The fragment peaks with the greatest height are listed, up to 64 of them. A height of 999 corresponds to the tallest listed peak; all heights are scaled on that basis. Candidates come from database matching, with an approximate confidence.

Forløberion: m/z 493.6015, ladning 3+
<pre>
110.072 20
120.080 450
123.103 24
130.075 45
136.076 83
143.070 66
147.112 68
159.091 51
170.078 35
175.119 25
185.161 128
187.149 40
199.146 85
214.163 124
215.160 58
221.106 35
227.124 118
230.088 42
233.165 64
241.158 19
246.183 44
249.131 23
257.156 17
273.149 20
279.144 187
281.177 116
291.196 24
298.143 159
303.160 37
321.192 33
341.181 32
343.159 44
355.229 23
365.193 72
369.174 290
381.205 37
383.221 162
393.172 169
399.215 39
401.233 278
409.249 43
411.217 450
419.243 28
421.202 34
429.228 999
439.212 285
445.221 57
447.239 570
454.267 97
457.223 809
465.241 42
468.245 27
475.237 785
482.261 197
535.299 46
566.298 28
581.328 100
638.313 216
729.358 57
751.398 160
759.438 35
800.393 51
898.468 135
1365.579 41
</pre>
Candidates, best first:
- PEAAIVFINDYVK - 0.99
Monoisotopic mass: 1477.7817 Da; Matched intensity: 24%; Backbone bonds with an ion: 9 of 12; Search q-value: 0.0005; Neutral mass: 1477.783 Da; Order not shown by the fragments: P1-A3, N9-D10
Peak annotations: 147.11 y1; 246.18 y2; 409.25 y3; 638.31 y5; 751.40 y6; 898.47 y7; 298.14 b3; 369.17 b4; 482.26 b5; 581.33 b6; 341.18 a4; 454.27 a5; 343.16 int(IND); 120.08 immonium F; 136.08 immonium Y

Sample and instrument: The peptides come from proteins digested with trypsin.